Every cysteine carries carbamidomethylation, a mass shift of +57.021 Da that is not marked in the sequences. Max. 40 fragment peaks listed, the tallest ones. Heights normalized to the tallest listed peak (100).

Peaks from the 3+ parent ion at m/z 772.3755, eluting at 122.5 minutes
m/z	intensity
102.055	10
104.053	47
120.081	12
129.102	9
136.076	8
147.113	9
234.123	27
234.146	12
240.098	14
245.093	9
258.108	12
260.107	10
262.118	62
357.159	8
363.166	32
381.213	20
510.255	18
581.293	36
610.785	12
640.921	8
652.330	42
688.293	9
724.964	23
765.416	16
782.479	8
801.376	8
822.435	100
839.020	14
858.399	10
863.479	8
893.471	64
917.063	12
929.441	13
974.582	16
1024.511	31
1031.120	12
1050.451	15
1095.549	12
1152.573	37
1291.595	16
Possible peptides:
1. NFTPVCTTELGAMAGLAAEFSK	99%
Modifications: only the fixed ones | Formula: C101H159N25O33S2 | Precursor mass error: +3.2 ppm | Bond coverage: 15 of 21 | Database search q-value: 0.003 | Source protein: Thioredoxin peroxidase (RL2003, Q1MHR5) | Species: Rhizobium johnstonii
Assignments:
immonium E: 102.055
immonium M: 104.053
immonium F: 120.081
y(1)-18: 129.102
y(1): 147.113
a(2): 234.123
y(2): 234.146
b(2)-17: 245.093
int(VC): 260.107
b(2): 262.118
int(PVC): 357.159
b(3): 363.166
y(3): 381.213
y(4): 510.255
y(5): 581.293
y(6): 652.330
int(PVCTTE): 688.293
y(7): 765.416
y(8): 822.435
y(9): 893.471
y(10): 1024.511
b(9): 1050.451
y(11): 1095.549
y(12): 1152.573
b(12): 1291.595

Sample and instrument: enzyme=trypsin. Which instrument and fragmentation? Orbitrap Exploris 480 and HCD.